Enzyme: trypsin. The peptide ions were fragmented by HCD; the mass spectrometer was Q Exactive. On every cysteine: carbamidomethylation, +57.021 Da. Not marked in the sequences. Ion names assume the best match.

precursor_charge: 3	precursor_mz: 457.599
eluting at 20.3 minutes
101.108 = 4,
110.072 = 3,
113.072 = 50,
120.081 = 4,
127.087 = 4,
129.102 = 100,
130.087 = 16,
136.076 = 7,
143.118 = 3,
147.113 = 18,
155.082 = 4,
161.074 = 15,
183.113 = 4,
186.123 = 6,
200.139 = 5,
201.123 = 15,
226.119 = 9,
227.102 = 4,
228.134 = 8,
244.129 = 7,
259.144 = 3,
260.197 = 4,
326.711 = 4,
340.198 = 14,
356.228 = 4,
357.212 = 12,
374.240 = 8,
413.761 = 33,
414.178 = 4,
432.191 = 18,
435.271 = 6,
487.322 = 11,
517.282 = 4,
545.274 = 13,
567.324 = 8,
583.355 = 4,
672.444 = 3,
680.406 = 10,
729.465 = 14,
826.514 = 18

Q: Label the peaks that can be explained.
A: 147.113 y1, 260.197 y2, 374.240 y3, 487.322 y4, 672.444 y6, 729.465 y7, 826.514 y8, 413.761 y8 2+, 432.191 b4, 545.274 b5, 129.102 y1-H2O, 130.087 y1-NH3, 356.228 y3-H2O, 357.212 y3-NH3, 583.355 y11-NH3 2+, 414.178 b4-H2O, 161.074 a2, 517.282 a5, 340.198 int. PGGK, 567.324 int. PGGKIN, 101.108 immonium K

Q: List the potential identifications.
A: GMKDIPGGKINIK
Confidence in the match: 0.99
Competing matches: n/a